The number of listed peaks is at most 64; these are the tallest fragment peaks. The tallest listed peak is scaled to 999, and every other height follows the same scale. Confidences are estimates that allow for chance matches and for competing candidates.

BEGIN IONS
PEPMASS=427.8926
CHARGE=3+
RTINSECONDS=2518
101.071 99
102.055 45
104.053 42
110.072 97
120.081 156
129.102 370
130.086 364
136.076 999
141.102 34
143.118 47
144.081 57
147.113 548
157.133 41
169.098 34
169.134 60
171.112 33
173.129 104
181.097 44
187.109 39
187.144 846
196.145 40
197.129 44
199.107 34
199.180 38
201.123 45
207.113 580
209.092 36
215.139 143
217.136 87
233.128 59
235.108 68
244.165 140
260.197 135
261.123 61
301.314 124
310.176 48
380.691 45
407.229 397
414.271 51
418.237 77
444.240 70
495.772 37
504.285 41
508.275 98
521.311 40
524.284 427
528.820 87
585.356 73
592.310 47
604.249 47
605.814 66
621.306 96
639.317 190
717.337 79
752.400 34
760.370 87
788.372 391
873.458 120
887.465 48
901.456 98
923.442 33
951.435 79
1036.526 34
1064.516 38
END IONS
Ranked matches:
* AYGCGRTELAIK (99%)
Formula: C55H92N16O17S
Monoisotopic mass: 1280.6547 Da
Precursor error: +1.0 ppm
Bonds covered: 6 of 11
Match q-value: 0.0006
Organism: Mus musculus
Order not fixed by the main ion series: C4-L9
Peaks accounted for: imm(E) (102.055) | y1-H2O+ (129.102) | y1-NH3+ (130.086) | imm(Y) (136.076) | y1+ (147.113) | a2+ (207.113) | b2+ (235.108) | y2+ (260.197) | y9++ (495.772) | y10++ (524.284) | y11++ (605.814) | a9+ (923.442) | b9+ (951.435)

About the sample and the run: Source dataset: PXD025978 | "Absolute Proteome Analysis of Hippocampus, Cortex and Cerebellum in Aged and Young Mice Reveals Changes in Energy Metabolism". The sample analysed here came from Mus musculus. The sample: strain: C57BL/10J; extract: SDS lysate, MED FASP LysC and trypsin digest. The proteins had been digested by trypsin. How were the spectra acquired? On Q Exactive HF, using HCD.